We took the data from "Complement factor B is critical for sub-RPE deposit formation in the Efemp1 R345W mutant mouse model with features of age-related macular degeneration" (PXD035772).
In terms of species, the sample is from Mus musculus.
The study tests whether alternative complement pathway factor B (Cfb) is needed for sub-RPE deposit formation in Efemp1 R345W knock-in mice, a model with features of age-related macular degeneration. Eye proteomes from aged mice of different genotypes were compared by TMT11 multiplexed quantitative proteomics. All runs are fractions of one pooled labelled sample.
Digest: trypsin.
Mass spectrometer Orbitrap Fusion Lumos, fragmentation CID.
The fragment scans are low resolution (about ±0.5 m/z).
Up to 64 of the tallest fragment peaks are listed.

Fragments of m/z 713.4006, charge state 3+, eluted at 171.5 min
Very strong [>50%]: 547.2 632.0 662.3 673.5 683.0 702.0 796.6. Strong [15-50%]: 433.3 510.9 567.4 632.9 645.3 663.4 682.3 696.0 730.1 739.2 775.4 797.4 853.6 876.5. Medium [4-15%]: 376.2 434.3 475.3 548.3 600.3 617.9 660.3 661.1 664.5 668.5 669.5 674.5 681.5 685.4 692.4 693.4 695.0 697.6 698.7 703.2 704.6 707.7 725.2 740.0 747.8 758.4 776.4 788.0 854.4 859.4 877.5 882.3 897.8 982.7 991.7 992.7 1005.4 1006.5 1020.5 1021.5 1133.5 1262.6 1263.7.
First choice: (tmt)-DRTYLAALETLDNGK(tmt) - almost certain
Modifications: a TMT 6/10/11-plex tag on the N-terminus and a TMT 6/10/11-plex tag on K15; Formula: C88[13C]8H158N22[15N]2O30; Intensity explained: 69%; Bond coverage: 10 of 14; Organism: Mus musculus; Neutral mass: 2137.180 Da; Order not fixed by the main ion series: R2-A6
Peak labels:
376.2	y1 +K(tmt)
433.3	y2 +G
547.2	y3 +N
662.3	y4 +D
775.4	y5 +L
876.5	y6 +T
1005.4	y7 +E
897.8	y14(2+)
475.3	b6(2+)
1020.5	b7 +A
510.9	b7(2+)
1133.5	b8 +L
567.4	b8(2+)
1262.6	b9 +E
632.0	b9(2+)
682.3	b10(2+) +T
739.2	b11(2+) +L
796.6	b12(2+) +D
853.6	b13(2+) +N
882.3	b14(2+) +G
645.3	y4-NH3
758.4	y5-NH3
859.4	y6-NH3
673.5	b10-H2O(2+)
730.1	b11-H2O(2+)
707.7	parent-H2O(3+)
434.3	y2 iso1
548.3	y3 iso1
663.4	y4 iso1
776.4	y5 iso1
877.5	y6 iso1
1006.5	y7 iso1